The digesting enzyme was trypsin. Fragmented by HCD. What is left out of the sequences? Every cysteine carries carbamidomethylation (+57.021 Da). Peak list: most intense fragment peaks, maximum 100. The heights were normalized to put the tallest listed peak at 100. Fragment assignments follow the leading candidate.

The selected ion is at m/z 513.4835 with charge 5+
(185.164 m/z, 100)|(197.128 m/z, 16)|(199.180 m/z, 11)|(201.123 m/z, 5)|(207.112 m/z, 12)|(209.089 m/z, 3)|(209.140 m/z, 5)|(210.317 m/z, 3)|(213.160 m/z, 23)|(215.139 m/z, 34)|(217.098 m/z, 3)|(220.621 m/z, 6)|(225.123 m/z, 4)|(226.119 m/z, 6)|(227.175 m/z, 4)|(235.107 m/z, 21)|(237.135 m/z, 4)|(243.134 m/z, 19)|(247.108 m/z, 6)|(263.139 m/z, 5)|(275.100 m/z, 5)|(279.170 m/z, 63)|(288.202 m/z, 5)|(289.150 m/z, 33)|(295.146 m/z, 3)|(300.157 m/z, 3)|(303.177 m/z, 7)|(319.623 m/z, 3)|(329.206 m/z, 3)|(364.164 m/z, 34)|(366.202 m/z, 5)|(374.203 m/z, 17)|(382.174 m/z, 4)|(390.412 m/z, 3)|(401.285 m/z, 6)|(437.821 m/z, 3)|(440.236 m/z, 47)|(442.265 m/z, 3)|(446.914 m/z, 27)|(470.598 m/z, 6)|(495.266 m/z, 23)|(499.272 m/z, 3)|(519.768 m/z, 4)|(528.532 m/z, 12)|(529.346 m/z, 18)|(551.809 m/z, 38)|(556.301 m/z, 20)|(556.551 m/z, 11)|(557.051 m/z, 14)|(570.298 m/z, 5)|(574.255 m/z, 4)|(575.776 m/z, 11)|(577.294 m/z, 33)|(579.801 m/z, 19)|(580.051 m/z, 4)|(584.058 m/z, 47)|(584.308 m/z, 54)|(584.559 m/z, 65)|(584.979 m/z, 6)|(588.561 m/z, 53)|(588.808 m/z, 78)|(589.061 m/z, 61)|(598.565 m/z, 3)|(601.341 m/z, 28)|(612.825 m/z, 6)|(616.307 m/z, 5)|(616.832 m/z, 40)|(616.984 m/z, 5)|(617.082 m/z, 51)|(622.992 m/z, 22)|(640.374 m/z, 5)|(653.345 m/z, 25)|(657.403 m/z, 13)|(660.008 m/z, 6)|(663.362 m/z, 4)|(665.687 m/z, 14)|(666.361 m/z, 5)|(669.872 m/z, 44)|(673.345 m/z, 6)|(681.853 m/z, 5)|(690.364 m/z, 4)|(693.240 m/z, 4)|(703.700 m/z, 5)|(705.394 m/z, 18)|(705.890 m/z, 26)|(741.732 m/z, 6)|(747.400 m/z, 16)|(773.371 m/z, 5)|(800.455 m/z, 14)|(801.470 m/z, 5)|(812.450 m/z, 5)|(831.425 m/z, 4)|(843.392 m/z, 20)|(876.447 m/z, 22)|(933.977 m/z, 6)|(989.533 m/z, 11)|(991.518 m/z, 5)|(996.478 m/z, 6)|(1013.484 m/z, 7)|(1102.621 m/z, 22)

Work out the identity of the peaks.
303.177 (y2), 440.236 (y3), 220.621 (y3(2+)), 577.294 (y4), 289.150 (y4(2+)), 747.400 (y6), 374.203 (y6(2+)), 876.447 (y7), 989.533 (y8), 495.266 (y8(2+)), 1102.621 (y9), 551.809 (y9(2+)), 601.341 (y10(2+)), 669.872 (y11(2+)), 446.914 (y11(3+)), 705.394 (y12(2+)), 470.598 (y12(3+)), 933.977 (y16(2+)), 622.992 (y16(3+)), 665.687 (y17(3+)), 703.700 (y18(3+)), 213.160 (b2), 812.450 (b7), 681.853 (b12(2+)), 673.345 (y5-NH3), 185.164 (a2), 300.157 (LEG internal), 705.890 (y12(2+) isotope)

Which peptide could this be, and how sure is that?
VIELNKDENVAHVLLEGLHHQR 0.99

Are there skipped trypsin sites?
The missed-cleavage count is 1, with no cut after K6.